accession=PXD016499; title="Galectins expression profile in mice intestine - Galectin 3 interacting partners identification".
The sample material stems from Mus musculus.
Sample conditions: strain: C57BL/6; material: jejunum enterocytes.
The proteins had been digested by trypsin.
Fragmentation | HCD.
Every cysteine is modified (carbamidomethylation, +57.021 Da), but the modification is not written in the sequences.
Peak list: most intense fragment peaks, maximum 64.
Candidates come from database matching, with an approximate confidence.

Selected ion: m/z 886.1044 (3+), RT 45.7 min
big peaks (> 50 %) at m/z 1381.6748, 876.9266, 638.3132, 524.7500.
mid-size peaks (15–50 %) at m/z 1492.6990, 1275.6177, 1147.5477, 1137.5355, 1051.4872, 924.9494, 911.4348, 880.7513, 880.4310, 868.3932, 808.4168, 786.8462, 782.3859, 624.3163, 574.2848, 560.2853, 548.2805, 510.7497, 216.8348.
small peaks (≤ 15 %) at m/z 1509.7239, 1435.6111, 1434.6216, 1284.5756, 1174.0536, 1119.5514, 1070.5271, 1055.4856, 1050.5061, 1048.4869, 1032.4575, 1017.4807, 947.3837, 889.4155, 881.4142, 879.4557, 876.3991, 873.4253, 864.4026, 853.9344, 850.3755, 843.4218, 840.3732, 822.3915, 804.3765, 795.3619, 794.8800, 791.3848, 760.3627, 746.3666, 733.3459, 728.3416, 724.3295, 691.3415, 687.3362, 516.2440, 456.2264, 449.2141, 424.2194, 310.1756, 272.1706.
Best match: RYEVPHEHVQPFSGNAPSSLNYK 99%
Modified residues: none; Formula: C119H174N34O36; Theoretical neutral mass: 2655.2830 Da; Precursor error: +3.1 ppm; Backbone bonds with an ion: 13 of 22; Protein match: Sucrase-isomaltase, intestinal (Mgam, A0A571BF69); Organism: Mus musculus; Measured neutral mass: 2655.291 Da
Fragment assignments: y2 at 310.1756 | y3 at 424.2194 | y7 at 808.4168 | y8 at 879.4557 | y10 at 1050.5061 | y11 at 1137.5355 | y13 at 1381.6748 | y13(2+) at 691.3415 | y14 at 1509.7239 | y16(2+) at 873.4253 | b3 at 449.2141 | b4 at 548.2805 | b6 at 782.3859 | b7 at 911.4348 | b7(2+) at 456.2264 | b8 at 1048.4869 | b8(2+) at 524.7500 | b9 at 1147.5477 | b9(2+) at 574.2848 | b10 at 1275.6177 | b10(2+) at 638.3132 | b12(2+) at 760.3627 | b15(2+) at 889.4155 | b16(2+) at 924.9494 | b21(2+) at 1174.0536 | y7-NH3 at 791.3848 | y11-H2O at 1119.5514 | y11-H2O(2+) at 560.2853 | y14-NH3 at 1492.6990 | y14-H2O(2+) at 746.3666 | b8-NH3(2+) at 516.2440 | b13-H2O(2+) at 794.8800 | b19-H2O(2+) at 1051.4872 | p-NH3(3+) at 880.4310 | internal PHEHVQ at 728.3416